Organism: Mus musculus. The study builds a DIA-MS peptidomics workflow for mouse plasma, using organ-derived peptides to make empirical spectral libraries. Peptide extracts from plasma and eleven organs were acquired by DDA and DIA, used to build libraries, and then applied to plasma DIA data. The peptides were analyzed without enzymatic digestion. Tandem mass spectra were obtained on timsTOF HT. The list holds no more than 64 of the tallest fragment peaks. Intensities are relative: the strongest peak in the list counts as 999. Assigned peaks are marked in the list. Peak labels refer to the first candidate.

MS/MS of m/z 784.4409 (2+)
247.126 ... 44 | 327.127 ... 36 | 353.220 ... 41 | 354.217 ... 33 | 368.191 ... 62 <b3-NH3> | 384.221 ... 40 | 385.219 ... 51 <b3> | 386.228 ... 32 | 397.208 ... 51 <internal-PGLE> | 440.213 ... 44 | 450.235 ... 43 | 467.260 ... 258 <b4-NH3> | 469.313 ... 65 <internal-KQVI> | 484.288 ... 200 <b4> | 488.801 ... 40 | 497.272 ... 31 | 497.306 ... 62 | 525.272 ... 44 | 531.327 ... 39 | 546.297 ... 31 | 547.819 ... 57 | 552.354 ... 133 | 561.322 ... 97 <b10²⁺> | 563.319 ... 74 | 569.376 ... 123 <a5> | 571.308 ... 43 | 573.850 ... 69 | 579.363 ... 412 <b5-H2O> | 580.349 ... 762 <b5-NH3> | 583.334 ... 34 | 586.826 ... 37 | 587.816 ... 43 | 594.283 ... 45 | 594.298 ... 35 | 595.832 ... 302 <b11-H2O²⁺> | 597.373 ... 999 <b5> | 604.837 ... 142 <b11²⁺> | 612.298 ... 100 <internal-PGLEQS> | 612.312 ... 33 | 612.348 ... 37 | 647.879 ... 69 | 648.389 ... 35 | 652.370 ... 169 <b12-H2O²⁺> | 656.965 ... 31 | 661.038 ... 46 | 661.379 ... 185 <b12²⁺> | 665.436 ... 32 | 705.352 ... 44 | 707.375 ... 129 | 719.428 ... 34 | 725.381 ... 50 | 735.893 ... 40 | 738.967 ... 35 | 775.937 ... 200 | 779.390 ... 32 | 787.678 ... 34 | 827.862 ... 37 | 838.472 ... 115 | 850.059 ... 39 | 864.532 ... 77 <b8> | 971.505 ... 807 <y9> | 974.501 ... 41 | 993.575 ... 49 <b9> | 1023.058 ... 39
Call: QKQVIPGLEQSLLD [high]
PTMs: none
Formula: C69H118N18O23
Precursor error: +3.5 ppm
Explained intensity: 68%
Cleavages seen: 8 of 13
Protein: Peptidyl-prolyl cis-trans isomerase FKBP11 (Fkbp11, Q9D1M7)
Measured neutral mass: 1566.867 Da